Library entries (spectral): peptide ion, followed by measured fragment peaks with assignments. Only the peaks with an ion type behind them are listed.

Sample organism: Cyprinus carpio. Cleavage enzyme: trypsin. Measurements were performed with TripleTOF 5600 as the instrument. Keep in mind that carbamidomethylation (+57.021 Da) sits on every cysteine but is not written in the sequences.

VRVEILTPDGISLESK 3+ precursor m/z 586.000
102.053[4] = imm E
129.102[10] = y1-H2O
130.085[6] = y1-NH3
234.144[18] = y2
239.151[9] = b2-NH3
270.111[21] = internal PDG
338.221[7] = b3-NH3
363.190[6] = y3
406.257[7] = b7++
456.290[14] = a4
473.250[31] = y9++
484.287[41] = b4
563.305[43] = y5
579.990[10] = prec-H2O+++
597.370[79] = b5
676.394[8] = y6
710.453[63] = b6
715.403[11] = y7-H2O
733.406[26] = y7
793.489[41] = b7-H2O
811.503[66] = b7
848.434[44] = y8
927.466[15] = y9-H2O
945.487[100] = y9
1046.556[6] = y10
Match confidence: 0.99